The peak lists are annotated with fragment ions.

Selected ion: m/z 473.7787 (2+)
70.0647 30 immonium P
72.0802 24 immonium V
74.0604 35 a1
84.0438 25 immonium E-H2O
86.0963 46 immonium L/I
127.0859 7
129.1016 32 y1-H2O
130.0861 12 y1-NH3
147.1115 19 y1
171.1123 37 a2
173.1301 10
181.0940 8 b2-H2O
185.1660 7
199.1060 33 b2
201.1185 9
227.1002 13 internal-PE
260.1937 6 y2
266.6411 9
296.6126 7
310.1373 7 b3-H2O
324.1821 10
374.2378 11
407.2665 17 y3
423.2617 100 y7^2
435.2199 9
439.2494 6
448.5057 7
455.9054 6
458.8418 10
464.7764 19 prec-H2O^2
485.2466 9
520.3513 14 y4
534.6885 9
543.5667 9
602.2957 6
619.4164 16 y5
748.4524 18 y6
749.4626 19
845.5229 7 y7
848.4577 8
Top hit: TPEVIFLK (0.90)
PTMs: none; Backbone bonds with an ion: 7 of 7; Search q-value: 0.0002; From protein: Thioredoxin H-type 1 (L484_021898, W9S3Z3); Location: 115-122; Neutral mass: 945.543 Da

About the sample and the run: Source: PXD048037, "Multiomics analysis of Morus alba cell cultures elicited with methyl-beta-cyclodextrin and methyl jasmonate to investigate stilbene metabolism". The biological material was derived from Morus alba. The digestion used trypsin. Tandem mass spectra were obtained on 6550 iFunnel Q-TOF LC/MS by means of CID fragmentation.